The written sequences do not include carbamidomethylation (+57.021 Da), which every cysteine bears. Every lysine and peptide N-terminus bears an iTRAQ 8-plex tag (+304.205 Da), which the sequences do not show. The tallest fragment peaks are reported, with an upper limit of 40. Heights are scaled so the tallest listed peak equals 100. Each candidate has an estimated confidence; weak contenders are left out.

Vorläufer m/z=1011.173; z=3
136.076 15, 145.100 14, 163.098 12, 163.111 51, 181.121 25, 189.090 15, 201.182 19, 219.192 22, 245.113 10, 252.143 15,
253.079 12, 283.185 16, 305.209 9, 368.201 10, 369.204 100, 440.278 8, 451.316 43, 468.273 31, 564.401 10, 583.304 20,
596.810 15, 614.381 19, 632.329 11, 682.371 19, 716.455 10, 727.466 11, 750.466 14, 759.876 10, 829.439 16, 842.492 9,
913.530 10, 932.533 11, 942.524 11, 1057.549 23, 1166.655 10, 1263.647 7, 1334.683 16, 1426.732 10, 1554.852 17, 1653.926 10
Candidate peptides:
1. YDVFLDFENASPSEAEADLYK: confident
Formula: C124[13C]14H203N29[15N]2O45 | Calculated mass: 3030.4960 Da | Explained intensity: 34% | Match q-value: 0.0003 | Protein: CYRIA/CYRIB Rac1 binding domain-containing protein (C7M84_008367, A0A3R7QNP3) | Protein's organism: Penaeus vannamei | Residues the ladder does not order: F7-S11, P12-E16
Fragment annotation:
mz,ion
451.316,y1
614.381,y2
727.466,y3
842.492,y4
913.530,y5
1426.732,y10
468.273,b1
583.304,b2
682.371,b3
829.439,b4
942.524,b5
1057.549,b6
440.278,a1
136.076,immonium Y

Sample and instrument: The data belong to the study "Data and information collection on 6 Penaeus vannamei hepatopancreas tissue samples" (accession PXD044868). Sample: Penaeus vannamei. Experimental condition: material: hepatopancreas; treatment: white spot syndrome virus infection; time: 12 h post infection. The digest was prepared with trypsin. The instrument was Q Exactive HF.